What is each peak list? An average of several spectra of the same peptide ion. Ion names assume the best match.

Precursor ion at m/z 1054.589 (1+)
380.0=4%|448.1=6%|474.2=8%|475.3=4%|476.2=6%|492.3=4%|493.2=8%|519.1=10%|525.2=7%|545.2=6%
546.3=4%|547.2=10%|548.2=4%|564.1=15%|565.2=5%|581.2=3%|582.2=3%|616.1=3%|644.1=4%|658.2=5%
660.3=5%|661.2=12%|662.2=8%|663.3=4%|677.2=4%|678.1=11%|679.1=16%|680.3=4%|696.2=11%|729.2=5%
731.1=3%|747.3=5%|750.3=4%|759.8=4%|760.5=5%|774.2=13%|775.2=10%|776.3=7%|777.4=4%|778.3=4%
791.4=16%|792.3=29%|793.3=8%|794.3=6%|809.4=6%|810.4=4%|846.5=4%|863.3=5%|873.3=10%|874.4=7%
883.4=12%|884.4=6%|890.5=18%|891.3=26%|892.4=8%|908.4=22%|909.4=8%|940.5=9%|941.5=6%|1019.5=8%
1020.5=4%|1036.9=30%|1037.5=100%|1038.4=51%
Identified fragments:
* 883.4 = y8
* 940.5 = y9
* 696.2 = b7
* 908.4 = b9
* 791.4 = b8-H2O
* 890.5 = b9-H2O
* 1037.5 = precursor-NH3
* 884.4 = y8 iso1
* 909.4 = b9 iso1
* 941.5 = y9 iso1
Potential peptides:
1) NGPQLADLVK [99%]
Formula: C46H79N13O15 | Bond coverage: 4 of 9 | Protein: Glutamate--tRNA ligase (gltX, P04805) | Location: 336-345 | Stretches of unproven order: P3-D7, L8-V9

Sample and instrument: Sample: Escherichia coli. Method used for fragmentation: CID. Fragment masses are of low resolution, good to about 0.5 m/z.